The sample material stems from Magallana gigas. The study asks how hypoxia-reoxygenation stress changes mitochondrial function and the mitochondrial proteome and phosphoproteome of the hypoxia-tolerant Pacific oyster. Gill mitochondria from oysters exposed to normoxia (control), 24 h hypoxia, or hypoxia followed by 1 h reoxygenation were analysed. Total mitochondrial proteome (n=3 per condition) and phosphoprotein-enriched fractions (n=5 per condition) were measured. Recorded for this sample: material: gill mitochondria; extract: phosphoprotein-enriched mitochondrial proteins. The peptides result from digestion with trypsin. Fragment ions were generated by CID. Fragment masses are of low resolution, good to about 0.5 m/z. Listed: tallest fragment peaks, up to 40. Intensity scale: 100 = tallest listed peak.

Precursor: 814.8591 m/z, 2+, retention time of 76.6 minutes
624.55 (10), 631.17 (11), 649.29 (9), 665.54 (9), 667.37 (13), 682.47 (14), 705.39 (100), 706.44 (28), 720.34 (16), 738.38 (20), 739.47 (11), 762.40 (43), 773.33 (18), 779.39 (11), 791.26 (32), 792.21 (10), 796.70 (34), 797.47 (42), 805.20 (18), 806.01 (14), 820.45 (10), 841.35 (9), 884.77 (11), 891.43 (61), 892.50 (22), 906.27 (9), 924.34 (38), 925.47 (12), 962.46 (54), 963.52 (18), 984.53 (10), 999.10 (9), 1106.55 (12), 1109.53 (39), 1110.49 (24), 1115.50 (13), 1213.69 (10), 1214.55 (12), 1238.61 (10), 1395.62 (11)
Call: DSSTEFAADPC(pam)SLSK
Confidence: 0.70
Close rivals: other [0.30]
Fragment annotation: 649.29 b6-18 | 667.37 b6 | 705.39 y6 | 706.44 y6 isotope | 720.34 b7-18 | 738.38 b7 | 739.47 b7 isotope | 791.26 b8-18 | 792.21 b8-18 isotope | 820.45 y7 | 891.43 y8 | 892.50 y8 isotope | 906.27 b9-18 | 924.34 b9 | 925.47 b9 isotope | 962.46 y9 | 963.52 y9 isotope | 1109.53 y10 | 1110.49 y10 isotope | 1238.61 y11 | 1395.62 b13